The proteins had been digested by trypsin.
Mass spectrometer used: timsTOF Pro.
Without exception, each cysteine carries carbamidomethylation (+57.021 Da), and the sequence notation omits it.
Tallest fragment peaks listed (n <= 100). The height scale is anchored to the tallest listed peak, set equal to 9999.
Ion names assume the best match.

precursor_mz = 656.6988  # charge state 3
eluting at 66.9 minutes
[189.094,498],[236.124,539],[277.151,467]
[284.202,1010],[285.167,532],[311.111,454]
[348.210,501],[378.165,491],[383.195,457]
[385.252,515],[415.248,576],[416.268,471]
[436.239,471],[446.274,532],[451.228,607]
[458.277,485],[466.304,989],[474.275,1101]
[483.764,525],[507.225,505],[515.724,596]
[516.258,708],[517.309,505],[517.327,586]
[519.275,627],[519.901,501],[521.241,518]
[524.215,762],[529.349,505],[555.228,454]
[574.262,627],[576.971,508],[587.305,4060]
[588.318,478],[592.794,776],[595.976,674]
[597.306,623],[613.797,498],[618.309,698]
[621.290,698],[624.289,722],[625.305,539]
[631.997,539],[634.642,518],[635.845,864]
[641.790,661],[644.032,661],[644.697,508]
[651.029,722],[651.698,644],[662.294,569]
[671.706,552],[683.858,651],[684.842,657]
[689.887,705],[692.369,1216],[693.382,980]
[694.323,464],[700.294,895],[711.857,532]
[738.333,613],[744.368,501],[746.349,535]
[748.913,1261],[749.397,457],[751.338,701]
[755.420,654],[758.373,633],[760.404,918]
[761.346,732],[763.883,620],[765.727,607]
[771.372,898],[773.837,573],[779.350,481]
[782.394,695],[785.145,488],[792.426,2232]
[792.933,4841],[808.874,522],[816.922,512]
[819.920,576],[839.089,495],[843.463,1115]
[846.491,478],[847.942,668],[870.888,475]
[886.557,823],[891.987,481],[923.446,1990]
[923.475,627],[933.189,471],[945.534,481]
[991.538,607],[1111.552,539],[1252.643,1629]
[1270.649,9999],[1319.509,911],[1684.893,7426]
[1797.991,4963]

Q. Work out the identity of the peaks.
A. 416.27 y3 +QIR; 517.31 y4 +T; 760.40 y6 +NE; 923.45 y7 +Y; 587.31 y9++ +HL; 1270.65 y10 +P; 692.37 y11++ +L; 748.91 y12++ +L; 792.43 y13++ +S; 1684.89 y14 +T; 1797.99 y15 +L; 284.20 b3 +GLL; 1252.64 y10-H2O; 683.86 y11-NH3++; 651.03 prec-NH3+++; 625.31 internal PHLYN

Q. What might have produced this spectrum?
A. GLLTSLLPHLYNETQIR (99%)